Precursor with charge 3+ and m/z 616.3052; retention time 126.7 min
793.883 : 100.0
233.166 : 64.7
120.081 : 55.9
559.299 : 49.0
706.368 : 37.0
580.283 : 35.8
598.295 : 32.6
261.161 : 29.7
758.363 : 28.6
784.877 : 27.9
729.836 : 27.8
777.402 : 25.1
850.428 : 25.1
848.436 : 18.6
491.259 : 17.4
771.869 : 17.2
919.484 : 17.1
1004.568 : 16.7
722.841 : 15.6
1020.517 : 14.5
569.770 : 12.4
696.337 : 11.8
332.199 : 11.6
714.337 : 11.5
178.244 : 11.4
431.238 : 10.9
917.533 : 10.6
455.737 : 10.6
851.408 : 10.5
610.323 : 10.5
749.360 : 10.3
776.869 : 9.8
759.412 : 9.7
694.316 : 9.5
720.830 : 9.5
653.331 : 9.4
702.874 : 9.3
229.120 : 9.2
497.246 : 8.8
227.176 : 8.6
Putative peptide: FLAAGLNADNLVATYQK + a calcium ion in place of two protons (+37.947 Da) (site open)
Probability correct: 0.40
Precursor neutral mass: 1845.894 Da
Fragment annotation: y5 (610.32), y13 2+ (722.84), y14 2+ (758.36), y15 2+ (793.88), y16 2+ (850.43), b2 (261.16), b3 (332.20), y13-NH3 2+ (714.34), y14-H2O 2+ (749.36), y15-H2O 2+ (784.88), a2 (233.17), Imm-F (120.08)

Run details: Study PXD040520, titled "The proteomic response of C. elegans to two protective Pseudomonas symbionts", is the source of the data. Source organism: Caenorhabditis elegans. Conditions of this sample: material: whole body; genotype: wild type; treatment: Pseudomonas lurida MYb11; time: 12 h post L4 (young adult); medium: peptone-free medium plates. Digest: trypsin. Measured on Orbitrap Fusion Lumos (HCD).